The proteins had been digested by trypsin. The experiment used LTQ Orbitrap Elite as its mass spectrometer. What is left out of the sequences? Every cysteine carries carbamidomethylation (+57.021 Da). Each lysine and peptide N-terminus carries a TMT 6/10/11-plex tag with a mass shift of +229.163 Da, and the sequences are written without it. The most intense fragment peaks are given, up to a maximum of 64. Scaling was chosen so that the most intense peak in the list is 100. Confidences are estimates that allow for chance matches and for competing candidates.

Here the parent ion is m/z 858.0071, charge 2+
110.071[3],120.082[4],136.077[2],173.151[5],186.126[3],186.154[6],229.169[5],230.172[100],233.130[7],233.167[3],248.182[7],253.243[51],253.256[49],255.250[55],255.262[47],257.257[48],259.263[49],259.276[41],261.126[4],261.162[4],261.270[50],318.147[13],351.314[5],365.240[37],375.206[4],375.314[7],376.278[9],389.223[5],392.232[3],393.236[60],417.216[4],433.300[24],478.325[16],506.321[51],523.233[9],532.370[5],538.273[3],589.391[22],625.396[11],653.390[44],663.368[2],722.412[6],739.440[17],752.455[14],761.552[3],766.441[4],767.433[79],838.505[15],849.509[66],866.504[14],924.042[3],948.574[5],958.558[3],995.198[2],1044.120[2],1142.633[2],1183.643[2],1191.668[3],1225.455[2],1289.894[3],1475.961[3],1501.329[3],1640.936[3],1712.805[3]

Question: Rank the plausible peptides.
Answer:
  YLFNVPYGVGK, confident, 99%

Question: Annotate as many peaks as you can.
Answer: y1 376.278, y2 433.300, y3 532.370, y4 589.391, y5 752.455, y6 849.509, y7 948.574, b1 393.236, b2 506.321, b3 653.390, b4 767.433, b5 866.504, b8 1183.643, a1 365.240, a2 478.325, a3 625.396, a4 739.440, a5 838.505, internal PY-CO 233.130, internal LF-CO 233.167, internal PY 261.126, internal LF 261.162, internal PYG 318.147, internal LFN 375.206, internal VPYG 417.216, imm(F) 120.082, imm(Y) 136.077, tag ion 230.172

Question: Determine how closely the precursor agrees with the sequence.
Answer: The theoretical m/z is 858.0003, which gives an error of +8.0 ppm.